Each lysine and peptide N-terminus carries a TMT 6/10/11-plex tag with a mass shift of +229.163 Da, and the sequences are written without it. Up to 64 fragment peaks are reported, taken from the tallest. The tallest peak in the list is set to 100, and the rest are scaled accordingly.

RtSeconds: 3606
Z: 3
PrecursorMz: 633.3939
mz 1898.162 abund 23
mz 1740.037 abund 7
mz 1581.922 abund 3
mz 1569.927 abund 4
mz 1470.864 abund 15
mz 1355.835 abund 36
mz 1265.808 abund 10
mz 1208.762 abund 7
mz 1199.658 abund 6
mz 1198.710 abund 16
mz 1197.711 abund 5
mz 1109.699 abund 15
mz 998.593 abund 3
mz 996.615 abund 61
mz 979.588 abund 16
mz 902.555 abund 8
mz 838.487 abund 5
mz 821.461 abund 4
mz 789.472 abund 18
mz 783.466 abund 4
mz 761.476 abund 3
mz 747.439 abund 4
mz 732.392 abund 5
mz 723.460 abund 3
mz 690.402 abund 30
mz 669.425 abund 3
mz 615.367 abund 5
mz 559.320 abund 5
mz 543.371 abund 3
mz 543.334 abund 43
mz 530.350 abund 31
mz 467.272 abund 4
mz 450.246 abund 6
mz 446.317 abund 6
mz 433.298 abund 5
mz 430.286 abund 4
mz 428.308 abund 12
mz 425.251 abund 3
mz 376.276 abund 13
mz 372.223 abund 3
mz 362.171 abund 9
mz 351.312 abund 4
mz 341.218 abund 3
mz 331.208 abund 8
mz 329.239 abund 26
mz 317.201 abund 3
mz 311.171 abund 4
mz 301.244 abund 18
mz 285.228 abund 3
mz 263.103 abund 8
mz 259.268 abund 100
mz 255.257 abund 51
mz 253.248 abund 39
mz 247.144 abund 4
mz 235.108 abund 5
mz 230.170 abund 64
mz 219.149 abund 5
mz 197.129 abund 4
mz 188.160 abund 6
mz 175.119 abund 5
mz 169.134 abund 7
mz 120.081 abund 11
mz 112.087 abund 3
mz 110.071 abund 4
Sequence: VVDFVIPVNRPGK
Posterior probability: 0.99
Mods: only the fixed ones; Precursor mass error: +2.3 ppm; Intensity explained: 61%; Cleavages seen: 9 of 12; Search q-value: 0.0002; Observed mass: 1897.160 Da; Order not fixed by the main ion series: P7-R10
Fragment annotation:
112.087	immonium R-NH3
120.081	immonium F
169.134	internal PV-CO
197.129	internal PV
219.149	internal FV-CO
230.170	whole tag
235.108	internal DF-CO
247.144	internal FV
263.103	internal DF
301.244	a1
311.171	internal PVN
329.239	b1
362.171	internal VDF
376.276	y1
428.308	b2
433.298	y2
467.272	internal PVNR
530.350	y3
543.334	b3
669.425	y4-NH3
690.402	b4
761.476	a5
783.466	y5-NH3
789.472	b5
902.555	b6
979.588	y7-NH3
996.615	y7
1109.699	y8
1208.762	y9
1355.835	y10
1470.864	y11
1569.927	y12
1898.162	p

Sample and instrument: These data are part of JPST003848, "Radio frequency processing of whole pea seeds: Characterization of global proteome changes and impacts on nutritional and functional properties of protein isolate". The material is from Lathyrus oleraceus subsp. oleraceus. Sample conditions: material: seed protein isolate. Digest: trypsin. Measurements were performed with Q Exactive as the instrument.